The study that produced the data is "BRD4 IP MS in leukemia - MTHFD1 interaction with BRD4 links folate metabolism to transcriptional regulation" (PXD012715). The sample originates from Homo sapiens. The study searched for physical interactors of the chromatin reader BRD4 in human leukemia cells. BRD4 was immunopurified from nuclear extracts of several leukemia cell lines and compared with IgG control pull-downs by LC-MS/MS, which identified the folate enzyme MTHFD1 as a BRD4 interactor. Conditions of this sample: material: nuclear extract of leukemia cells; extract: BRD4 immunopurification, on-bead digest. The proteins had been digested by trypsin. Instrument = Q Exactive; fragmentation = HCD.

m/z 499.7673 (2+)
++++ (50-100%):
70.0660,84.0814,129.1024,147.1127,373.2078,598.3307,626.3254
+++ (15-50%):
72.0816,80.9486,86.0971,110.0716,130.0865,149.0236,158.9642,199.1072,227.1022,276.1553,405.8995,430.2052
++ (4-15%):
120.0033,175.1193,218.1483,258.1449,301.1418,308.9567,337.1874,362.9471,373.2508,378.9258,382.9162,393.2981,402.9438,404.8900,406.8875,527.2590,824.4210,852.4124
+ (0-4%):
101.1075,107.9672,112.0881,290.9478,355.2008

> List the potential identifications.
RGSEPVPEK (prob. 99%)

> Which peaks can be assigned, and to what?
70.0660 -> immonium P, 72.0816 -> immonium V, 84.0814 -> immonium K-NH3, 101.1075 -> immonium K, 112.0881 -> immonium R-NH3, 129.1024 -> y1-H2O, 130.0865 -> y1-NH3, 147.1127 -> y1, 199.1072 -> int(EP-CO), 227.1022 -> int(EP), 258.1449 -> y2-H2O, 276.1553 -> y2, 355.2008 -> y3-H2O, 373.2078 -> y3, 430.2052 -> b4, 527.2590 -> b5, 598.3307 -> a6, 626.3254 -> b6, 824.4210 -> y8-H2O

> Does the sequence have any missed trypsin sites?
Yes, 1: after R1.

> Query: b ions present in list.
b4, b5 and b6.